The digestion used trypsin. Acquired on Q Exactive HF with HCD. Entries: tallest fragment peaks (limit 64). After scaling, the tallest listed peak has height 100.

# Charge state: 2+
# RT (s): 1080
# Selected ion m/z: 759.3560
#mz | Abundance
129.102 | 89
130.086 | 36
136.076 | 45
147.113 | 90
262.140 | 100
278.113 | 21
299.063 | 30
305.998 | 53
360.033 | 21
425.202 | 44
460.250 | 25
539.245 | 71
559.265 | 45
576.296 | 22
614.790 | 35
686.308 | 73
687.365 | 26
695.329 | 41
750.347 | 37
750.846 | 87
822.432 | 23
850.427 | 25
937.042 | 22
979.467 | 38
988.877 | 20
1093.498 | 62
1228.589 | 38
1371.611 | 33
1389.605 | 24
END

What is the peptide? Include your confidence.
RLC[+57.0215]EKYENYDK
P(correct): 0.99

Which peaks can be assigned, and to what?
y1-H2O+ = 129.102, y1-NH3+ = 130.086, immonium Y = 136.076, y1+ = 147.113, y2+ = 262.140, int NY = 278.113, y3+ = 425.202, y4+ = 539.245, b4+ = 559.265, b10++ = 686.308, b5+ = 687.365, parent-H2O++ = 750.347, parent-NH3++ = 750.846, a6+ = 822.432, b6+ = 850.427, b7+ = 979.467, b8+ = 1093.498, b10+ = 1371.611